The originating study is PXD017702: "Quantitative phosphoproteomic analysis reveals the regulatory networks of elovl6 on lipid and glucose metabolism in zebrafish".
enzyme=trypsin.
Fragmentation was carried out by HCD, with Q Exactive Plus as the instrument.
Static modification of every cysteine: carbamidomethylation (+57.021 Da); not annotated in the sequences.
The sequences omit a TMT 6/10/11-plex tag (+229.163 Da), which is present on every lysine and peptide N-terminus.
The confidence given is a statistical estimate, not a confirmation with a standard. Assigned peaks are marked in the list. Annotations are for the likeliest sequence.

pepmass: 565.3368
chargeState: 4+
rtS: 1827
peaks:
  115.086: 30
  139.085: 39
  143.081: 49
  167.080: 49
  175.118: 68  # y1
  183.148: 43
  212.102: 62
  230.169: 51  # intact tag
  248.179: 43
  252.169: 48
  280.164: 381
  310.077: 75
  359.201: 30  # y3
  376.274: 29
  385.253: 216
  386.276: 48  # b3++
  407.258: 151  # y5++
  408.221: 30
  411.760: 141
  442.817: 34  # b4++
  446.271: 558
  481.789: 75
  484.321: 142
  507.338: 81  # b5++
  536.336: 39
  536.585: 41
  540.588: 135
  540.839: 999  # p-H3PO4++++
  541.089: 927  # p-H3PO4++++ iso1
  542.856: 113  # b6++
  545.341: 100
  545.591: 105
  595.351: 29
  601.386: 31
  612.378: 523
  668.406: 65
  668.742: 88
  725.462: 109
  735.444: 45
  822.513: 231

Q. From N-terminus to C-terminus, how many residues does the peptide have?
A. It has 14 residues.

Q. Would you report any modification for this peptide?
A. Yes. Present: phosphorylation on S9.

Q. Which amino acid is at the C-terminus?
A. R, that is, arginine.

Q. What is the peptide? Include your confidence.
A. KALLEAPPS(+79.97)PKPSR, confident, 99%

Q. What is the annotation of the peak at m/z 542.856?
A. The ion b6++ accounts for m/z 542.856: the first 6 residues (KALLEA), charge 2+.